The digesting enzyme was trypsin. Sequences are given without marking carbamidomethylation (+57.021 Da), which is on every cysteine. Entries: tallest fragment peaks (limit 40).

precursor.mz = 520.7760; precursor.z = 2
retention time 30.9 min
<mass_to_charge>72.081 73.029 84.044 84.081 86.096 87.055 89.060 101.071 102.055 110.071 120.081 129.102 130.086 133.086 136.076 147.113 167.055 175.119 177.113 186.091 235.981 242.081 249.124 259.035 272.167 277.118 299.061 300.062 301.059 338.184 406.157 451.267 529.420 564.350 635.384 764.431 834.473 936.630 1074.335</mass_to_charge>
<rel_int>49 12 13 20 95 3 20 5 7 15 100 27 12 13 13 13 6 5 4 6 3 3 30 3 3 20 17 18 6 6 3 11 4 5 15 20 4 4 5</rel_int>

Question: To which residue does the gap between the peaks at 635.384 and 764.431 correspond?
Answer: They sit 129.047 apart, and that matches glutamate (E) (residue mass 129.043).

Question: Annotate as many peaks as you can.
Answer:
y1 +R	175.119
y2 +Y	338.184
y3 +I	451.267
y4 +L	564.350
y5 +A	635.384
y6 +E	764.431
b2 +FE	277.118
b3 +E	406.157
a2	249.124
immonium E-H2O	84.044
immonium L/I	86.096
immonium E	102.055
immonium F	120.081
immonium Y	136.076

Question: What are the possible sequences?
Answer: FEEALIYR (99%)

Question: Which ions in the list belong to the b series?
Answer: b2 and b3.

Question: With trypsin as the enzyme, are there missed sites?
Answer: Count: 0.